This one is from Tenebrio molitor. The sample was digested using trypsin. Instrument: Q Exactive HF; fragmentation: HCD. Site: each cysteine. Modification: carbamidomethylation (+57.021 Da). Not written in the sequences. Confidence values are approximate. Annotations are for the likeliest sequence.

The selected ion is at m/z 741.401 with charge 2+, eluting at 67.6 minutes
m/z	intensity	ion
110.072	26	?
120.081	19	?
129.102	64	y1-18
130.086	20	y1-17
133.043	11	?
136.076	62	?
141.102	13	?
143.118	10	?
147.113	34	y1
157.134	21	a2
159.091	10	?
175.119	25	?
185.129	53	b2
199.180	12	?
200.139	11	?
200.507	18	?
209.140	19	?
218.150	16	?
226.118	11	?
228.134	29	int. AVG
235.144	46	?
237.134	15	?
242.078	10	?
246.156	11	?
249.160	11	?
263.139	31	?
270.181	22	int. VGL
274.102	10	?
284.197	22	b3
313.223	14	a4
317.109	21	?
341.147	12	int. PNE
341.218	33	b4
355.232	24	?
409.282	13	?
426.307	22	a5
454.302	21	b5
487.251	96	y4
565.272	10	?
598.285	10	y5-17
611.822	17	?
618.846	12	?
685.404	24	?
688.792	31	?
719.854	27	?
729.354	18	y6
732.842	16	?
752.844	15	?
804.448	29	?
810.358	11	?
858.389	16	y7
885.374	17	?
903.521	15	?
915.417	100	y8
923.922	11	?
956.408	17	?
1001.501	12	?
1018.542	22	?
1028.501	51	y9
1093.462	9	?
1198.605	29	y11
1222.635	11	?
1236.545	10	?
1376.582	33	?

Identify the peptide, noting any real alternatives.
* LAVGLIGENQPNEK (prob. 0.99)

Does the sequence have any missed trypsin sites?
No site was missed.

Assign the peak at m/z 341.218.
That's b4 at m/z 341.218, in other words the first 4 residues (LAVG), charge 1+.